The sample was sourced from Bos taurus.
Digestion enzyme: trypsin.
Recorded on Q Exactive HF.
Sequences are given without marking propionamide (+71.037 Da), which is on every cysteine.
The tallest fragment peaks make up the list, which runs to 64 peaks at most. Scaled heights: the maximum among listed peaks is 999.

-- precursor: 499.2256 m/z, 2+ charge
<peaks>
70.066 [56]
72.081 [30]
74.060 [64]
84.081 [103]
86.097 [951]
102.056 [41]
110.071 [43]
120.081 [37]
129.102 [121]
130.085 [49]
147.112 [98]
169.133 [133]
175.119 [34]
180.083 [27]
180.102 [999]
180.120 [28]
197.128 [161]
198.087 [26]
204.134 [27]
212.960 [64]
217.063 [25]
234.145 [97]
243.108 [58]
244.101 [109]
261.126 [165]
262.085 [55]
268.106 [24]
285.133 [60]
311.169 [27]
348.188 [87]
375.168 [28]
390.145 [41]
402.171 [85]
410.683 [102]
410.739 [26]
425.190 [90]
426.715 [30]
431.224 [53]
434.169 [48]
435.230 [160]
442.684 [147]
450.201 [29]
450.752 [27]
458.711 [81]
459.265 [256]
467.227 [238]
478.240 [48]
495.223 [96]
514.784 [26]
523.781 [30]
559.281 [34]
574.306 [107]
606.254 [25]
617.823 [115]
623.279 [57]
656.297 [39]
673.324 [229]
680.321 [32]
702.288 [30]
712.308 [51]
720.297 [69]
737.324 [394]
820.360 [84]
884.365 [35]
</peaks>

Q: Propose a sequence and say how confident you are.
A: LM(+15.99)NQM(+15.99)NSK (confident, 99%)

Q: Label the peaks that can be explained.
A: 84.08 -> Imm-K-NH3, 86.10 -> Imm-L/I, 129.10 -> y1-H2O, 130.09 -> y1-NH3, 147.11 -> y1, 197.13 -> b2-CH4SO, 234.15 -> y2, 261.13 -> b2, 311.17 -> b3-CH4SO, 348.19 -> y3, 375.17 -> b3, 390.15 -> internal M(+15.99)NQ, 410.68 -> y7-CH4SO++, 431.22 -> y4-CH4SO, 434.17 -> y7-NH3++, 442.68 -> y7++, 467.23 -> precursor-CH4SO++, 495.22 -> y4, 559.28 -> y5-CH4SO, 606.25 -> y5-NH3, 623.28 -> y5, 673.32 -> y6-CH4SO, 720.30 -> y6-NH3, 737.32 -> y6, 820.36 -> y7-CH4SO, 884.37 -> y7

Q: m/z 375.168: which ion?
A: mz=375.168; ion=b3; description=the first 3 residues (LMN), charge 1+

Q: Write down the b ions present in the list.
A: b2 and b3.